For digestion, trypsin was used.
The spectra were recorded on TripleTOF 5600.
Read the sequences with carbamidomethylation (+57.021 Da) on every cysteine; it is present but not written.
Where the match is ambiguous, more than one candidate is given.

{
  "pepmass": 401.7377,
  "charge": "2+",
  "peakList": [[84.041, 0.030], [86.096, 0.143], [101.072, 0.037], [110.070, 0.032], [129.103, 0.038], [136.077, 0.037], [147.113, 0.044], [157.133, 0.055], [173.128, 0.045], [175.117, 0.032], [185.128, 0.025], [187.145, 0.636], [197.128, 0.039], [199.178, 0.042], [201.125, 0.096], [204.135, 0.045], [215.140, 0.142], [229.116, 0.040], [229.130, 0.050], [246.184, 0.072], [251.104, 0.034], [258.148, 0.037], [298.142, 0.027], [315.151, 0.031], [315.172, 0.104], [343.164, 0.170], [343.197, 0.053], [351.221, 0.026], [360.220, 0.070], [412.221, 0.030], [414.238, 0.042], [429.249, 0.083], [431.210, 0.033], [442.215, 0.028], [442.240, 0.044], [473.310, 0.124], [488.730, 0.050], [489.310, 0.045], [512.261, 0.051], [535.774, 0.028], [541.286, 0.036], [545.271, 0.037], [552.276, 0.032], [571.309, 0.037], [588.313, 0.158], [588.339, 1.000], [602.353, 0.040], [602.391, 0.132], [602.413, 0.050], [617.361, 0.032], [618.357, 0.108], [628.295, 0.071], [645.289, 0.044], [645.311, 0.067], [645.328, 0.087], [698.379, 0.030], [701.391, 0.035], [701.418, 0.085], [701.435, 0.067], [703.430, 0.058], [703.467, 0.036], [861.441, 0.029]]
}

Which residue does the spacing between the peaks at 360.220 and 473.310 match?
A residue mass of 113.084, that of leucine or isoleucine (L/I), matches the observed gap of 113.090.

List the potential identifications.
TLDINVK
Confidence: very strong
Alternative assignments: none found

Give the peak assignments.
86.096 is Imm-L/I; 129.103 is y(1)-H2O; 147.113 is y(1); 187.145 is a(2); 197.128 is b(2)-H2O; 215.140 is b(2); 246.184 is y(2); 343.164 is int DIN; 343.197 is y(3)-NH3; 360.220 is y(3); 473.310 is y(4); 571.309 is y(5)-NH3; 588.339 is y(5); 701.418 is y(6)

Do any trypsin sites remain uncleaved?
Missed sites: 0.

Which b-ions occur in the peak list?
b2.